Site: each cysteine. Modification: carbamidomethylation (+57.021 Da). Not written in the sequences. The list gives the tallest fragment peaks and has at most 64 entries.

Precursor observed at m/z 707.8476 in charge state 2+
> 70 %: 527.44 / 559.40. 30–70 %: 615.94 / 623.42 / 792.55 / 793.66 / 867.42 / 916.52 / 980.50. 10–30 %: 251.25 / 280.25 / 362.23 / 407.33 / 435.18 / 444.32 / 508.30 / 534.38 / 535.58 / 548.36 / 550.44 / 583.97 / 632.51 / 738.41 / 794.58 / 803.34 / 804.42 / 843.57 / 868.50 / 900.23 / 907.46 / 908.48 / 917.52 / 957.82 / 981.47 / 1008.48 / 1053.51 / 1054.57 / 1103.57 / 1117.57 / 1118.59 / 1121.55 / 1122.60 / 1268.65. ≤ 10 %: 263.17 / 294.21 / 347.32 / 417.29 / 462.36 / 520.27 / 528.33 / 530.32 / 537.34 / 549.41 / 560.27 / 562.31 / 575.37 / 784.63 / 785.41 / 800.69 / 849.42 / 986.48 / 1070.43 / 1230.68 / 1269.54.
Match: SPLHLEDDTIM[+15.9949]K - 99%
PTMs: oxidation on M11
Chemical formula: C60H99N15O22S
Monoisotopic mass: 1413.6810 Da
Mass error: -0.2 ppm
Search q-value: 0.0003
Source protein: site-specific DNA-methyltransferase (adenine-specific) (hsdM, Q6MH61)
Location: 269-280
Taxon: Bdellovibrio bacteriovorus
Observed mass: 1413.681 Da
Ions assigned: 559.40 is y(9)^2; 980.50 is y(8); 867.42 is y(7); 792.55 is b(7); 615.94 is y(10)^2; 623.42 is y(5); 907.46 is b(8); 548.36 is b(5); 435.18 is b(4); 1117.57 is y(9); 508.30 is y(4); 981.47 is y(8) 13C; 1121.55 is b(10); 1103.57 is b(10)-H2O; 908.48 is b(8) 13C; 738.41 is y(6); 407.33 is y(3) or a(4); 1268.65 is b(11); 868.50 is y(7) 13C; 1118.59 is y(9) 13C; 1008.48 is b(9); 1122.60 is b(10) 13C; 280.25 is b(3)-H2O; 849.42 is y(7)-H2O; 530.32 is b(5)-H2O; 294.21 is y(2); 1230.68 is y(10); 520.27 is a(5); 417.29 is b(4)-H2O; 549.41 is b(5) 13C; 1269.54 is b(11) 13C

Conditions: Whole cell extracts or sucrose-gradient fractions digested with LysC/trypsin (iST PreOmics kit); nano-LC C18 with DMSO/formic acid gradients; data-dependent positive mode on Q Exactive (HCD) or LTQ Orbitrap Velos (CID); MaxQuant label-free quantification. The proteins were cleaved with trypsin. Note that fragmentation was by CID. Fragment masses are of low resolution, good to about 0.5 m/z.